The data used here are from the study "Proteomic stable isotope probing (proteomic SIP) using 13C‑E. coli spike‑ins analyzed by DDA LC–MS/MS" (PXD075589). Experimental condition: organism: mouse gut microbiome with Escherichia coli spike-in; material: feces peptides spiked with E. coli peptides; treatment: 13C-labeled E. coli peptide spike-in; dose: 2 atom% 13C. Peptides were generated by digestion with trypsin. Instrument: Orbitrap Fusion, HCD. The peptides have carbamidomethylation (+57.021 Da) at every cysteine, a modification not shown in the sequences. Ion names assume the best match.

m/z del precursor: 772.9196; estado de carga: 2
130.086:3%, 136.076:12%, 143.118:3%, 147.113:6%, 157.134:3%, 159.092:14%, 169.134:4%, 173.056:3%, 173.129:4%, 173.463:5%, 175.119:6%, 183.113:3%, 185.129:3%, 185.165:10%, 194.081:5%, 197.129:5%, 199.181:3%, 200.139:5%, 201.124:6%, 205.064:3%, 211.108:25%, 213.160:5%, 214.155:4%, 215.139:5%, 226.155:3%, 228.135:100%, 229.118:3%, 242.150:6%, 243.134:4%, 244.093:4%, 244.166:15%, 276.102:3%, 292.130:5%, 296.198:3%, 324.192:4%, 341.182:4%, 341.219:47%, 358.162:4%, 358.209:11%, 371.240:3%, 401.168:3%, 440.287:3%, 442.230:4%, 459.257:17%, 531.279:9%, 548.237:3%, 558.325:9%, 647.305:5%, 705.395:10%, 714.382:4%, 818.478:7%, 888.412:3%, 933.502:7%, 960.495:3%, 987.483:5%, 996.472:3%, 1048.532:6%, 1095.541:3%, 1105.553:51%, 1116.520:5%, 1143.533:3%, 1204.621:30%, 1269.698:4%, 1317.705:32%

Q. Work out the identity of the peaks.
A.
147.11 y1+ +K
244.17 y2+ +P
358.21 y3+ +N
459.26 y4+ +T
558.33 y5+ +V
705.40 y6+ +F
818.48 y7+ +L
933.50 y8+ +D
1048.53 y9+ +D
1105.55 y10+ +G
1204.62 y11+ +V
1317.71 y12+ +L
228.14 b2+ +VQ
341.22 b3+ +L
440.29 b4+ +V
130.09 y1-NH3+
226.16 y2-H2O+
341.18 y3-NH3+
442.23 y4-NH3+
714.38 y13-H2O++
211.11 b2-NH3+
324.19 b3-NH3+
200.14 a2+
173.06 internal GD
173.13 internal VT-CO
183.11 internal VT-H2O
185.17 internal LV-CO
201.12 internal VT
213.16 internal LV
214.16 internal QL-CO
229.12 internal DL
242.15 internal QL
401.17 internal GDDL

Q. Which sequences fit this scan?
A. VQLVGDDLFVTNPK
Estimated probability: 99%

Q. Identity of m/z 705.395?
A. Ion y6+ is the peak at m/z 705.395: the last 6 residues (FVTNPK), charge 1+.

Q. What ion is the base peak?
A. The ion b2+ accounts for m/z 228.135: the first 2 residues (VQ), charge 1+.